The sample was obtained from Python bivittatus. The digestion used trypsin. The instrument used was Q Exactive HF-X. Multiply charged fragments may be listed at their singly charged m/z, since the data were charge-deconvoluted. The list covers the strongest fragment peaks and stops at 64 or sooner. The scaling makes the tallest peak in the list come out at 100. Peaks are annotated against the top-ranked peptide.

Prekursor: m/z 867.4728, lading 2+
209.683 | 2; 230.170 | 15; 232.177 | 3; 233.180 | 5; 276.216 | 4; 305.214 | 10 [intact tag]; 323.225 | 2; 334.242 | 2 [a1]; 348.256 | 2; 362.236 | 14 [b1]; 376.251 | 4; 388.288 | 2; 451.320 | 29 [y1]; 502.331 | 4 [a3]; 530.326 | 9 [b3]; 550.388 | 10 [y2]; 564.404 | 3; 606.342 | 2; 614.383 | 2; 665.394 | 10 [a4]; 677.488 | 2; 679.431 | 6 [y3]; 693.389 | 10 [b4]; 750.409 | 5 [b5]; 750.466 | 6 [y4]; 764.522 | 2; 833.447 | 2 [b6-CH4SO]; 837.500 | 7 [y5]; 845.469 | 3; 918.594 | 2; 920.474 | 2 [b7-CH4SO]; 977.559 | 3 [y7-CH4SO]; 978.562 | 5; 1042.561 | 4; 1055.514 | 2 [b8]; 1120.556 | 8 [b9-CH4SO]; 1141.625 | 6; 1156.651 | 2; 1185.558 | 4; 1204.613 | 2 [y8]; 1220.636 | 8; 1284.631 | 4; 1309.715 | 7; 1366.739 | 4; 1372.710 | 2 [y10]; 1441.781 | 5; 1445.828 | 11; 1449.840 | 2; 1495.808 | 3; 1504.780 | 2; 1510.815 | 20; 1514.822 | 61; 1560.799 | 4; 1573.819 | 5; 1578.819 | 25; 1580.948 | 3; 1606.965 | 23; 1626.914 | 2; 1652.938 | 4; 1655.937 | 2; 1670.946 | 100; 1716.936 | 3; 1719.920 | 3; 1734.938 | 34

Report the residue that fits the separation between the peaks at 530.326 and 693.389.
Observed 163.063, residue mass 163.063, matched to tyrosine (Y).

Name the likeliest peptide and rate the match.
(tmtpro)-GPAYGM(ox)SAEVK(tmtpro) - 0.99

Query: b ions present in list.
b1, b3, b4, b5 and b8.

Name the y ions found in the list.
y1, y2, y3, y4, y5, y8 and y10.